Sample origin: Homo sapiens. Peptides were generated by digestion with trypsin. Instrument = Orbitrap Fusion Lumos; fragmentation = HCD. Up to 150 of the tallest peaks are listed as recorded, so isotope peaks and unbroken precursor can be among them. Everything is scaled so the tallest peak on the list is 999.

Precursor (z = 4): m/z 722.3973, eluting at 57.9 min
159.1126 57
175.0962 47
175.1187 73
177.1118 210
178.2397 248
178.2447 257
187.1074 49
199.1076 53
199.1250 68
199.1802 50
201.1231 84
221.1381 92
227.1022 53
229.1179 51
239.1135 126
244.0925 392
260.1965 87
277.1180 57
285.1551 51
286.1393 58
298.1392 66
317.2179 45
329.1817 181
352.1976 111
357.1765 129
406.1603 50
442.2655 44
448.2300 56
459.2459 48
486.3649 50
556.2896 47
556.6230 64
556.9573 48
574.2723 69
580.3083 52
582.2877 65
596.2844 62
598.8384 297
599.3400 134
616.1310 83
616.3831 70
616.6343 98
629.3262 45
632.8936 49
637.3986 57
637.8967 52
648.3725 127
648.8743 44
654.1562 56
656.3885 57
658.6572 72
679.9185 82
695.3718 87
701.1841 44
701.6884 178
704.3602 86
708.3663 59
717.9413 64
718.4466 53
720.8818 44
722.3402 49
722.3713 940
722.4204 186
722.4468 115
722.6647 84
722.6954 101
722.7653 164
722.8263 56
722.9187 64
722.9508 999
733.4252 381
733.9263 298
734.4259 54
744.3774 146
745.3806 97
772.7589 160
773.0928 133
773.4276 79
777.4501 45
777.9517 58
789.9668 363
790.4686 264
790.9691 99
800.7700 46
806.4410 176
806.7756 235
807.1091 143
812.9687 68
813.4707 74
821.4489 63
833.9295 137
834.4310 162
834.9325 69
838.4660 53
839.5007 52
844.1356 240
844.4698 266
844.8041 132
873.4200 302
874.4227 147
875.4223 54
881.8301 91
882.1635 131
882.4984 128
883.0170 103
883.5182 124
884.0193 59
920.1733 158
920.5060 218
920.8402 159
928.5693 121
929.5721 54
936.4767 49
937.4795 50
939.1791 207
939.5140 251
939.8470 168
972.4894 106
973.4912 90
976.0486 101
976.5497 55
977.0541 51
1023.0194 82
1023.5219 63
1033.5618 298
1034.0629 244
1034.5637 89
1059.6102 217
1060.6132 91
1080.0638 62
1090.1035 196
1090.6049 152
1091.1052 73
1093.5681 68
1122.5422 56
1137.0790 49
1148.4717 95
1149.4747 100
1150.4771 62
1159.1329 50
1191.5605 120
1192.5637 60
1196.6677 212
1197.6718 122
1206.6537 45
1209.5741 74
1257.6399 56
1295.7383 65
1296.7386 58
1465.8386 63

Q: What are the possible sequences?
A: AGDLITHIN(+0.98)GESVLGLVHMDVVELLLK
Certainty: 99%

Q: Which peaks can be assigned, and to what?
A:
- 159.11: SV-CO internal
- 187.11: SV internal
- 201.12: DL-CO internal
- 229.12: DL internal
- 239.11: TH internal
- 244.09: b3
- 260.20: y2
- 286.14: GDL internal
- 329.18: a4
- 352.20: ITH internal
- 357.18: b4
- 486.36: y4
- 596.28: b12-H2O(2+)
- 598.84: y10(2+)
- 599.34: y10(2+) 13C
- 648.37: y11(2+)
- 648.87: y11(2+) 13C
- 708.37: b7
- 733.43: y13(2+)
- 733.93: y13(2+) 13C
- 734.43: y13(2+) 13C2
- 772.76: y21(3+)
- 773.09: y21(3+) 13C
- 773.43: y21(3+) 13C2
- 789.97: y14(2+)
- 790.47: y14(2+) 13C
- 790.97: y14(2+) 13C2
- 806.44: y22(3+)
- 806.78: y22(3+) 13C
- 807.11: y22(3+) 13C2
- 821.45: b8
- 839.50: y15(2+)
- 844.14: y23(3+)
- 844.47: y23(3+) 13C
- 844.80: y23(3+) 13C2
- 881.83: y24(3+)
- 882.16: y24(3+) 13C
- 882.50: y24(3+) 13C2
- 883.02: y16(2+)
- 883.52: y16(2+) 13C
- 884.02: y16(2+) 13C2
- 920.17: y25(3+)
- 920.51: y25(3+) 13C
- 920.84: y25(3+) 13C2
- 928.57: y8
- 929.57: y8 13C
- 936.48: b9
- 937.48: b9 13C
- 939.18: y26(3+)
- 939.51: y26(3+) 13C
- 939.85: y26(3+) 13C2
- 976.05: y18(2+)
- 976.55: y18(2+) 13C
- 977.05: y18(2+) 13C2
- 1033.56: y19(2+)
- 1034.06: y19(2+) 13C
- 1034.56: y19(2+) 13C2
- 1059.61: y9
- 1060.61: y9 13C
- 1090.10: y20(2+)
- 1090.60: y20(2+) 13C
- 1091.11: y20(2+) 13C2
- 1122.54: b11
- 1191.56: b12-H2O
- 1192.56: b12-H2O 13C
- 1196.67: y10
- 1197.67: y10 13C
- 1209.57: b12
- 1257.64: b24(2+)
- 1295.74: y11
- 1296.74: y11 13C
- 1465.84: y13

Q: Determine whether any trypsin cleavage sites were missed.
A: No, none.